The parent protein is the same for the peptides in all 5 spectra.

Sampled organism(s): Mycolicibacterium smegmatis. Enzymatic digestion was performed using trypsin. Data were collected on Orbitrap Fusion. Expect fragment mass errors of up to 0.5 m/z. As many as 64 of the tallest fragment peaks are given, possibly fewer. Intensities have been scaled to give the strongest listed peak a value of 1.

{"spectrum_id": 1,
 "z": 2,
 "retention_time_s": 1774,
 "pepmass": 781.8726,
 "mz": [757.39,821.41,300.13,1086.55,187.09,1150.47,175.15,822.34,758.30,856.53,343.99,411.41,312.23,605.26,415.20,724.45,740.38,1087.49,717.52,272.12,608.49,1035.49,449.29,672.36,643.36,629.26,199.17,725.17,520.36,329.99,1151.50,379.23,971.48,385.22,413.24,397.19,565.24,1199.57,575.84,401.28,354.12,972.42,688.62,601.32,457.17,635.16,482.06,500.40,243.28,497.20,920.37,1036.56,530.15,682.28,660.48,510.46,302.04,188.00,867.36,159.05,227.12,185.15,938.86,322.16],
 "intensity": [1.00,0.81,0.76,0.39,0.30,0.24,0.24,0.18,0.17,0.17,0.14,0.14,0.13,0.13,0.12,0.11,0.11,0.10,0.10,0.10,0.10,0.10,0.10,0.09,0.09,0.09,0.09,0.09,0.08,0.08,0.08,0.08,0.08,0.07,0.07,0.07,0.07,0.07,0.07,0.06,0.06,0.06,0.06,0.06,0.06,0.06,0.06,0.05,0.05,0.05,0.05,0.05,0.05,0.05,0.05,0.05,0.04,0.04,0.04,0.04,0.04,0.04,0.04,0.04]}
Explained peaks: {"y7+": 821.41, "b3+": 300.13, "a11+": 1086.55, "b2+": 187.09, "y10+": 1150.47, "y1+": 175.15, "y7+ isotope": 822.34, "y7++": 411.41, "y2+": 312.23, "y6+": 724.45, "a3+": 272.12, "y9+": 1035.49, "y3+": 449.29, "b6+": 643.36, "y4+": 520.36, "y10+ isotope": 1151.50, "a4+": 385.22, "b4+": 413.24, "y10++": 575.84, "a5+": 500.40, "y9+ isotope": 1036.56, "a2+": 159.05}
Assignment: GELIDDVPGM(+15.99)AHHR
Confidence: near certain

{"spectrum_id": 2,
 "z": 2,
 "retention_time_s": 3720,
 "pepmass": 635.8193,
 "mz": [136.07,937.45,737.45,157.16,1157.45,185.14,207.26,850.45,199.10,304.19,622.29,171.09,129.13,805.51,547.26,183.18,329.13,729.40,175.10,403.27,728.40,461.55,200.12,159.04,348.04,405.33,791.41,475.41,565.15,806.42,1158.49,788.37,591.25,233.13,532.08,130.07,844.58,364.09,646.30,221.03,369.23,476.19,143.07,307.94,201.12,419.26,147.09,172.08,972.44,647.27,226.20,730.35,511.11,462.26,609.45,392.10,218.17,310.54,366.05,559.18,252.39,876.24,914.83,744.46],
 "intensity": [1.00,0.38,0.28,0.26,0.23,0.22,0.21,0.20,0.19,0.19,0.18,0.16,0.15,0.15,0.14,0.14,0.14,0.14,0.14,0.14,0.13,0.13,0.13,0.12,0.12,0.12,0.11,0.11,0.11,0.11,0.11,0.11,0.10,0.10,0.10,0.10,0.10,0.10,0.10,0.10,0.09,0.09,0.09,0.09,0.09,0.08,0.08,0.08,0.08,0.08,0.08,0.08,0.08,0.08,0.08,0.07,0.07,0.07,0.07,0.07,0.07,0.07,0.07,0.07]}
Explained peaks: {"Imm-Y": 136.07, "y8+": 937.45, "y6+": 737.45, "y10+": 1157.45, "y7+": 850.45, "y5+": 622.29, "b2+": 171.09, "y1-H2O+": 129.13, "y3-NH3+": 329.13, "b4-H2O+": 403.27, "y10+ isotope": 1158.49, "y6++": 369.23, "a2+": 143.07, "y1+": 147.09, "y2+": 218.17}
Assignment: LGYSIDFEQAK
Confidence: near certain

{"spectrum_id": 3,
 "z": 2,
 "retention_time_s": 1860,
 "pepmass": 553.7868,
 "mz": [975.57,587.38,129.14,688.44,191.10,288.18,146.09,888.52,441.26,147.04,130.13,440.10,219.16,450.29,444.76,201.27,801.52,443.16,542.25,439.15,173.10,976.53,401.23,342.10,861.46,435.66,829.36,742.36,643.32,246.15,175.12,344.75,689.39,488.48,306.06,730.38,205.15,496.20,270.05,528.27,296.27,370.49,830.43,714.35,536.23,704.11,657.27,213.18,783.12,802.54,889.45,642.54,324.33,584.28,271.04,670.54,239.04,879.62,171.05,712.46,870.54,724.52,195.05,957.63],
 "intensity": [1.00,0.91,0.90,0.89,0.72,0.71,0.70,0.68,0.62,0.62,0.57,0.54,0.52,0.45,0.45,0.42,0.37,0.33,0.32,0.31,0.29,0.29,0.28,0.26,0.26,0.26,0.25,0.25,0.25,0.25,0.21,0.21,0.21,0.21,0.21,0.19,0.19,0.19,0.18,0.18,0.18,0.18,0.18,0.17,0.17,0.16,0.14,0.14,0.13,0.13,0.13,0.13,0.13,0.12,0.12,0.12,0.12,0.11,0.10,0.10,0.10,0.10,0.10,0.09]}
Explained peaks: {"y9+": 975.57, "y5+": 587.38, "y1-H2O+": 129.14, "y6+": 688.44, "a2+": 191.10, "b3-H2O+": 288.18, "y8+": 888.52, "b2+": 219.16, "y4+": 450.29, "y8++": 444.76, "y7+": 801.52, "y9+ isotope": 976.53, "b4-H2O+": 401.23, "b8+": 861.46, "y2+": 246.15, "y6++": 344.75, "y6+ isotope": 689.39, "y9++": 488.48, "b3+": 306.06, "b7+": 714.35, "b6+": 657.27, "y7+ isotope": 802.54, "y8+ isotope": 889.45, "y8-H2O+": 870.54}
Assignment: MSSLTHGFVK
Confidence: near certain

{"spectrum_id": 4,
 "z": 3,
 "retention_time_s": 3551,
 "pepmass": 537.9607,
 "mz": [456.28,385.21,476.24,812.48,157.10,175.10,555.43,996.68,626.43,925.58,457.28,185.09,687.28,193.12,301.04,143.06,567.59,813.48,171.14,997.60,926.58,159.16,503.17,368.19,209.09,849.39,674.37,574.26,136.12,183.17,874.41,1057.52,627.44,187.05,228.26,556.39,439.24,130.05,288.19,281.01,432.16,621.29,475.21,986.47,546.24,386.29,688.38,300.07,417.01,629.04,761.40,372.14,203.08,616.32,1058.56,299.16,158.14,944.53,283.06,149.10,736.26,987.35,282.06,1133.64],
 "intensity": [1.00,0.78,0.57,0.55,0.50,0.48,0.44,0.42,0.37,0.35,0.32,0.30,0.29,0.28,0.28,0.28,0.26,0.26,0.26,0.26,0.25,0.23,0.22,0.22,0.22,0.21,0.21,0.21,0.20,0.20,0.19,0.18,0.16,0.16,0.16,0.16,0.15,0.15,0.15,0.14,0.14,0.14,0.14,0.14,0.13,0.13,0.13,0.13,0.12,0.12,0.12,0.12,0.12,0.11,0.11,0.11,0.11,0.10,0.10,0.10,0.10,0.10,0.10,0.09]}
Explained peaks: {"y4+": 456.28, "y3+": 385.21, "y8+": 812.48, "a2+ or y1-H2O+": 157.10, "y1+": 175.10, "y5+": 555.43, "y10+": 996.68, "y6+": 626.43, "y9+": 925.58, "y4+ isotope": 457.28, "b2+": 185.09, "b6+": 687.28, "y3++": 193.12, "y11++": 567.59, "y8+ isotope": 813.48, "y10+ isotope": 997.60, "y9+ isotope": 926.58, "y3-NH3+": 368.19, "Imm-Y": 136.12, "b10+": 1057.52, "y6+ isotope": 627.44, "y5+ isotope": 556.39, "y4-NH3+": 439.24, "y2+": 288.19, "b9+": 986.47, "y3+ isotope": 386.29, "b6+ isotope": 688.38, "b5+": 616.32, "b10+ isotope": 1058.56, "b9+ isotope": 987.35, "y11+": 1133.64}
Assignment: IAMYHALGEAVAPIR
Confidence: near certain

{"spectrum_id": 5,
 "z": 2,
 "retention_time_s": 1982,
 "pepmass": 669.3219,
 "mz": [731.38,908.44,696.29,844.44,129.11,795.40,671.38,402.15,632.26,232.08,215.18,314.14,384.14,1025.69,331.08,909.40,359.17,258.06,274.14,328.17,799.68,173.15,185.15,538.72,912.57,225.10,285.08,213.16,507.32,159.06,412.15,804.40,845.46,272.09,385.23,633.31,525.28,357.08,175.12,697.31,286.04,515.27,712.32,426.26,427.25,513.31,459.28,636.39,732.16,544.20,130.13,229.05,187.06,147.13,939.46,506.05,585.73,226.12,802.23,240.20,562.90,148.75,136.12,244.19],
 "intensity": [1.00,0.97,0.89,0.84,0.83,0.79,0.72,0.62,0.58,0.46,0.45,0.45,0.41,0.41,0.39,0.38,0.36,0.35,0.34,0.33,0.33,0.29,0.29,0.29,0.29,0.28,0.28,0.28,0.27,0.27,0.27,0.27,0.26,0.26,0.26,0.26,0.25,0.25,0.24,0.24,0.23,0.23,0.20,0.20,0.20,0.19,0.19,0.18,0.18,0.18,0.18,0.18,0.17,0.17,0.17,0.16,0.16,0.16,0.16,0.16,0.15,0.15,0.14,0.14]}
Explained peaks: {"y8+": 908.44, "y6+": 696.29, "y7+": 795.40, "a5+": 402.15, "y2+": 232.08, "b4+": 331.08, "y8+ isotope": 909.40, "b3+": 274.14, "b2+": 159.06, "b5-H2O+": 412.15, "b6-H2O+": 525.28, "y1+": 175.12, "y6+ isotope": 697.31, "a6+": 515.27}
Assignment: TGDGVLVTM(+15.99)TDGR
Confidence: near certain

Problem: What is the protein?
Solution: NAD(P)H dehydrogenase (quinone) (MSMEG_1735, A0QT69).

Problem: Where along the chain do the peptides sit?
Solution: LGYSIDFEQAK (70-80), GELIDDVPGMAHHR (117-130), TGDGVLVTMTDGR (252-264), IAMYHALGEAVAPIR (334-348), MSSLTHGFVK (394-403).

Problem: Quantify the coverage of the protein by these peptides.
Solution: 13%, that is 63 of 471 residues.